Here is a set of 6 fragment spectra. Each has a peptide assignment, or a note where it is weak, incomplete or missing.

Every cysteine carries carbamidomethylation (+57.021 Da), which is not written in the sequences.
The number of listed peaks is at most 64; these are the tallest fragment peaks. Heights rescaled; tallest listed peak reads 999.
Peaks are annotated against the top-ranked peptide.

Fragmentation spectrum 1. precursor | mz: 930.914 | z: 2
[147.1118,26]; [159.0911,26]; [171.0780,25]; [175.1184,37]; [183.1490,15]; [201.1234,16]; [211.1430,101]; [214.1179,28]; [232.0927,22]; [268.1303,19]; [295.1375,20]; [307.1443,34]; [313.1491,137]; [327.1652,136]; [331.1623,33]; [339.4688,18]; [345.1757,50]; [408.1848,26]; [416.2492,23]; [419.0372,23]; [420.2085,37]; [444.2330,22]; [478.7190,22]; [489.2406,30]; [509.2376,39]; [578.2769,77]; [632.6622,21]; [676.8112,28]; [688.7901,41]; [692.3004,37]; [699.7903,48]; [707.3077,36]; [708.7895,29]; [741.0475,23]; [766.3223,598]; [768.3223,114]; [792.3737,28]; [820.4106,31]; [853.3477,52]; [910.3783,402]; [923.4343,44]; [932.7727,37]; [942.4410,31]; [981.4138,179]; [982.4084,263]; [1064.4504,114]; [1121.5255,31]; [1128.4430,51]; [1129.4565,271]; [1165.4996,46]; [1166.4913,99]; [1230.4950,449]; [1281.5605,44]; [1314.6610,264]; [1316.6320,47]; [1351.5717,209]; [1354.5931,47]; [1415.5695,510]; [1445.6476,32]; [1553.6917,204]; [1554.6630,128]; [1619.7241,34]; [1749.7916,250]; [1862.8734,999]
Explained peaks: 147.1118 is y1, 307.1443 is y2, 408.1848 is y3, 509.2376 is y4, 766.3223 is y6, 853.3477 is y7, 910.3783 is y8, 981.4138 is y9, 1128.4430 is y10, 1415.5695 is y12, 201.1234 is b2, 345.1757 is b4, 1064.4504 is y10-64, 1165.4996 is y11-64, 1351.5717 is y12-64, 699.7903 is y12-17(2+), 327.1652 is b4-18, 232.0927 is SGS internal, 313.1491 is AGSP internal, 331.1623 is SGSV internal, 159.0911 is immonium W, 982.4084 is y9 M+1
Putative peptide: LSGSVWTM(+15.99)AGSPCTTCK as its M+2 isotope
Estimated probability: 0.99
Modified residues: oxidation on M8 | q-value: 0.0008

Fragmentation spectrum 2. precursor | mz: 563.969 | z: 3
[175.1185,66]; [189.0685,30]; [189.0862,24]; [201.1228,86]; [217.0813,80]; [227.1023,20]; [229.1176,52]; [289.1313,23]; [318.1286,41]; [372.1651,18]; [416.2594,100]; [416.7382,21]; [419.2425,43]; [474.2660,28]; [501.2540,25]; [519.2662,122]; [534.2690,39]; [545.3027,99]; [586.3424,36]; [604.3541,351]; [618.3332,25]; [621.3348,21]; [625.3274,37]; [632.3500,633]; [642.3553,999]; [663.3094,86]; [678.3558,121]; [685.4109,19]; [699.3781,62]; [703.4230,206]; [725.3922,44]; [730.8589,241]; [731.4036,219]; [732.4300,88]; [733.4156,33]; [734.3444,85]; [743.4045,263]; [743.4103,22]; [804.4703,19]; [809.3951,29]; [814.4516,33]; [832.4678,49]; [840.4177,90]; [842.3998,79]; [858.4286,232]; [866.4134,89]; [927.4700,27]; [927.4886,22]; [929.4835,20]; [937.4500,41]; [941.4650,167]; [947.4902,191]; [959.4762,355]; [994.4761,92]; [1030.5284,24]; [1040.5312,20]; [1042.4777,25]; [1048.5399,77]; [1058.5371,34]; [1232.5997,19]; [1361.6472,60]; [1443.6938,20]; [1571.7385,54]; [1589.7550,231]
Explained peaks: 175.1185 is y1, 416.2594 is y3, 545.3027 is y4, 642.3553 is y5, 743.4045 is y6, 858.4286 is y7, 959.4762 is y8, 1058.5371 is y9, 519.2662 is b5, 632.3500 is b6, 832.4678 is b8, 416.7382 is b8(2+), 947.4902 is b9, 1048.5399 is b10, 625.3274 is y5-17, 725.3922 is y6-18, 840.4177 is y7-18, 941.4650 is y8-18, 1040.5312 is y9-18, 501.2540 is b5-18, 814.4516 is b8-18, 929.4835 is b9-18, 1030.5284 is b10-18, 604.3541 is a6, 804.4703 is a8, 189.0862 is TD-28 internal, 201.1228 is SI internal, 217.0813 is TD internal, 227.1023 is PE internal, 318.1286 is TDT internal
Putative peptide: GR(+14.02)GFSIVTDTPELQR
Estimated probability: 0.85
Could also be: none of these (0.15)
Modified residues: methylation on R2 | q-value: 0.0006

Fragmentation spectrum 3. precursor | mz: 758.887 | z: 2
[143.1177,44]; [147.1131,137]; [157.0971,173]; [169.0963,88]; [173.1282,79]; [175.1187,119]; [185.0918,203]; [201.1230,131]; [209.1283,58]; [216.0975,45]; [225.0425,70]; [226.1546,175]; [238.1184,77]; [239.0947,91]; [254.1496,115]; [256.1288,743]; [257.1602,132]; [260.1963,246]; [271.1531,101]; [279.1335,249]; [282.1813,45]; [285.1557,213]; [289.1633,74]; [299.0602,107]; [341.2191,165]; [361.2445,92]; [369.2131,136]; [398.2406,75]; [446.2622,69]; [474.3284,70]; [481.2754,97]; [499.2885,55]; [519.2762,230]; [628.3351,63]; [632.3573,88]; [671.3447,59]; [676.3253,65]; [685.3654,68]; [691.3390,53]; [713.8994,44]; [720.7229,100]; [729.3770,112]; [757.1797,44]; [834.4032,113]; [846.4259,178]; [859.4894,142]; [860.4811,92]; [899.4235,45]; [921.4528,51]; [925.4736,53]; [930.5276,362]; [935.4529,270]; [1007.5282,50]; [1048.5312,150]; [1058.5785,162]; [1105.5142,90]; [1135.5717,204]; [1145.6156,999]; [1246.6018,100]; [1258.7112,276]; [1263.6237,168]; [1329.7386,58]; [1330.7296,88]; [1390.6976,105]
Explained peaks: 147.1131 is y1, 260.1963 is y2, 446.2622 is y4, 834.4032 is y7, 935.4529 is y8, 1048.5312 is y9, 1135.5717 is y10, 1263.6237 is y11, 254.1496 is b2, 1246.6018 is y11-17, 226.1546 is a2
Putative peptide: (+26.02)-QVQSLTCEVDALK
Estimated probability: 0.85
Could also be: none of these (0.15)
Modified residues: an acetaldehyde adduct on the N-terminus | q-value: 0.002

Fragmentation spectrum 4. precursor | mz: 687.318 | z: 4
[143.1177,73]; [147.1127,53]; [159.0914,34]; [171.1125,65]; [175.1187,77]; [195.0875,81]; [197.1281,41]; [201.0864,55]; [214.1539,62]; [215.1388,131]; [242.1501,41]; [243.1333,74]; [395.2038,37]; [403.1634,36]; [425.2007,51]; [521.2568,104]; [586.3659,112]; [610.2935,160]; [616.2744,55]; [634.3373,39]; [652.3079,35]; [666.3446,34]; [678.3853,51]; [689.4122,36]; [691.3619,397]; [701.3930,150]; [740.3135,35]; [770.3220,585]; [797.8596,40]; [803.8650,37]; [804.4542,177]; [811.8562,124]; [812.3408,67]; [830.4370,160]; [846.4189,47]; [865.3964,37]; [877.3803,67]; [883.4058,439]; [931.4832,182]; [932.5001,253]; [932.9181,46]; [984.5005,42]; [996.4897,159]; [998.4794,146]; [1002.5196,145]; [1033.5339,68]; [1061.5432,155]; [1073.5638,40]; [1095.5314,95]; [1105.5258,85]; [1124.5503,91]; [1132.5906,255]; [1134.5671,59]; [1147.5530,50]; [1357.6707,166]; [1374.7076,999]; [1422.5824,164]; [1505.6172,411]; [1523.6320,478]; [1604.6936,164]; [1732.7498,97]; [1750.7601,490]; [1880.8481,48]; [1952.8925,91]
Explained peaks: 175.1187 is y1, 395.2038 is y3, 610.2935 is y5, 770.3220 is y6, 883.4058 is y7, 996.4897 is y8, 1124.5503 is y9, 195.0875 is b2, 1422.5824 is b14, 1523.6320 is b15, 811.8562 is b16(2+), 1750.7601 is b17, 865.3964 is y7-18, 1505.6172 is b15-18, 1604.6936 is b16-18, 1732.7498 is b17-18, 214.1539 is QI-28 internal, 215.1388 is LE-28 internal, 242.1501 is QI internal, 243.1333 is LE internal
Putative peptide: GHSESSGQTHLEGDTVQIICNTGYR
Estimated probability: 0.90
Modified residues: only the fixed ones | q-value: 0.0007

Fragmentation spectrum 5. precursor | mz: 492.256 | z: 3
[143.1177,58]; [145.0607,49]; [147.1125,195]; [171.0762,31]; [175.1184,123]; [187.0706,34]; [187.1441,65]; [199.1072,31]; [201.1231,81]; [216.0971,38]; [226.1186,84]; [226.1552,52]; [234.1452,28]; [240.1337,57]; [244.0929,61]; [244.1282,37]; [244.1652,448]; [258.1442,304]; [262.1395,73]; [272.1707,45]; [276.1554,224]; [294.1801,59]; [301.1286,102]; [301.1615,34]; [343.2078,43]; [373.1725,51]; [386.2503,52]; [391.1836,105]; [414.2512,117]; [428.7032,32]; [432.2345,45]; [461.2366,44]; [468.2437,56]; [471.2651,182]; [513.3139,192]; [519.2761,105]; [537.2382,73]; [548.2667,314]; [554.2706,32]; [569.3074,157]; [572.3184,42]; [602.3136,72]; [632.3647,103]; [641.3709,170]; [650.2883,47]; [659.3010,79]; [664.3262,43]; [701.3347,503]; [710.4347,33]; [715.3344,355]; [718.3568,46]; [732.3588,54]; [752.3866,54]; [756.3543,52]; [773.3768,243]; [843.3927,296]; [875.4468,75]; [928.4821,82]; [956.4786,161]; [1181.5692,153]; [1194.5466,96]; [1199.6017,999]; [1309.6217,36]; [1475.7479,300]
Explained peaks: 147.1125 is y1, 276.1554 is y2, 391.1836 is y3, 519.2761 is y4, 632.3647 is y5, 875.4468 is y7, 301.1615 is b3, 471.2651 is b5, 715.3344 is b7, 843.3927 is b8, 956.4786 is b9, 1199.6017 is b11, 258.1442 is y2-18, 373.1725 is y3-18, 928.4821 is a9, 145.0607 is GS internal, 187.0706 is GE internal, 201.1231 is SI internal, 216.0971 is N(+0.98)Q-28 internal, 244.0929 is N(+0.98)Q internal, 244.1282 is KD internal
Putative peptide: RGSIGEN(+0.98)QIKDEK
Estimated probability: 0.99
Modified residues: deamidation on N7 | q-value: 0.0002

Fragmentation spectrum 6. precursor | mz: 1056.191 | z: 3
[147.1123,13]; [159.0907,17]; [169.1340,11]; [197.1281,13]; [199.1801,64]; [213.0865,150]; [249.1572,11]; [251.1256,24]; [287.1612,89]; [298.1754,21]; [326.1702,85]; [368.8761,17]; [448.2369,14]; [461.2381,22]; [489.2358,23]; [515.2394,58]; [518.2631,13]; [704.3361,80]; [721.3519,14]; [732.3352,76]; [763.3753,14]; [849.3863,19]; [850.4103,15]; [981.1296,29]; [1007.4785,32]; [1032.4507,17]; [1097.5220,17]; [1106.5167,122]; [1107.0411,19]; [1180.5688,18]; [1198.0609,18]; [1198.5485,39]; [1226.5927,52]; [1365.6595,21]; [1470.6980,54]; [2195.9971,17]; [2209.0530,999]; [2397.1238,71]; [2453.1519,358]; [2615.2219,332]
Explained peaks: 147.1123 is y1, 448.2369 is y4, 721.3519 is y6, 2209.0530 is y19, 1198.0609 is y20(2+), 1226.5927 is y21(2+), 2615.2219 is y22, 1470.6980 is y25(2+), 704.3361 is y6-17, 199.1801 is a2, 169.1340 is PV-28 internal, 197.1281 is PV internal, 213.0865 is PD internal, 326.1702 is LPD internal, 489.2358 is PDIY internal, 732.3352 is PDIYGW internal, 159.0907 is immonium W
Putative peptide: LLPDIYGWPVATENWEQK(+14.02)YGASWTAEK
Estimated probability: 0.20
Could also be: LLPDIYGWPVATE(+14.02)NWEQKYGASWTAEK (0.15); none of these (0.65)

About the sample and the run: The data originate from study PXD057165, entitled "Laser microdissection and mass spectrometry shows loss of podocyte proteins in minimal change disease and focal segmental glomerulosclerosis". Material from Homo sapiens was analysed. The proteins underwent trypsin digestion. Instrument used: Q Exactive.